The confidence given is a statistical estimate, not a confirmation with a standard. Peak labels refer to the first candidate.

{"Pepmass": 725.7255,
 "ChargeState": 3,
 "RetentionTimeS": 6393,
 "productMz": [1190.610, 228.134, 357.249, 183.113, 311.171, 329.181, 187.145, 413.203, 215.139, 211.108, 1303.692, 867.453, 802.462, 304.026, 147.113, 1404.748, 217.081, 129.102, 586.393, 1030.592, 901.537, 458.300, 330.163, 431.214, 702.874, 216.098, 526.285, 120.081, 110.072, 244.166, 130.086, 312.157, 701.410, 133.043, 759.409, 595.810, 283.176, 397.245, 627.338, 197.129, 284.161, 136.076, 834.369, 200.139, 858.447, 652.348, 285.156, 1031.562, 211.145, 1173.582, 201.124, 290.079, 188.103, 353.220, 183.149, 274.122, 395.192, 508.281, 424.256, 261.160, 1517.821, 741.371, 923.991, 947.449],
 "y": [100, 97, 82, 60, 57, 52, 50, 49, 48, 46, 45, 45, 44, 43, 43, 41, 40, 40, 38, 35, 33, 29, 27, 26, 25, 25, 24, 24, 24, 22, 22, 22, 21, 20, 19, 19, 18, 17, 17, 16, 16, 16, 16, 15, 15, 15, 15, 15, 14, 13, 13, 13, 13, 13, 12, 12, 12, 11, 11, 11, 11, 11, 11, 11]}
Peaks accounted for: 147.113 [y1 +K], 357.249 [y3 +PL], 458.300 [y4 +T], 586.393 [y5 +K], 701.410 [y6 +D], 802.462 [y7 +T], 901.537 [y8 +V], 1190.610 [y10 +C(+57.02)E], 595.810 [y10++], 1303.692 [y11 +I], 652.348 [y11++], 1404.748 [y12 +T], 702.874 [y12++], 1517.821 [y13 +L], 759.409 [y13++], 867.453 [y15++ +SE], 923.991 [y16++ +L], 228.134 [b2 +LN], 329.181 [b3 +T], 129.102 [y1-H2O], 130.086 [y1-NH3], 1173.582 [y10-NH3], 858.447 [y15-H2O++], 211.108 [b2-NH3], 311.171 [b3-H2O], 312.157 [b3-NH3], 424.256 [b4-H2O], 200.139 [a2], 183.113 [int(LS-H2O)], 183.149 [int(PL-CO)], 187.145 [int(TL-CO)], 188.103 [int(NT-CO)], 197.129 [int(TL-H2O)], 201.124 [int(LS)], 211.145 [int(PL)], 215.139 [int(TL)], 216.098 [int(NT)], 217.081 [int(SE)], 274.122 [int(IC(+57.02))], 290.079 [int(C(+57.02)E)], 330.163 [int(LSE)], 431.214 [int(TLSE)], 133.043 [imm. C(cam)]
Candidate: LNTLSELTIC(+57.02)EVTDKTPLK
Match probability: 99%
Alternatives: none
Matched intensity: 77% | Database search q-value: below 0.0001 | Source protein: protein-glutamate methylesterase (cheB, A0AAI8QH27) | Residues: 71-89 | Organism: Helicobacter cinaedi | Residues the ladder does not order: L1-N2, S5-E6, C10-E11, P17-L18

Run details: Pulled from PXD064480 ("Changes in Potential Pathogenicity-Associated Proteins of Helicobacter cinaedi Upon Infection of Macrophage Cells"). Species sampled: Helicobacter cinaedi CCUG 18818 = ATCC BAA-847. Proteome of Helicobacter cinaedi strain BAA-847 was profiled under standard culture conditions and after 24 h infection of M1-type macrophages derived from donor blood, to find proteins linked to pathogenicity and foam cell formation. Recorded for this sample: strain: ATCC BAA-847. Protease: trypsin. These spectra were measured on Q Exactive HF.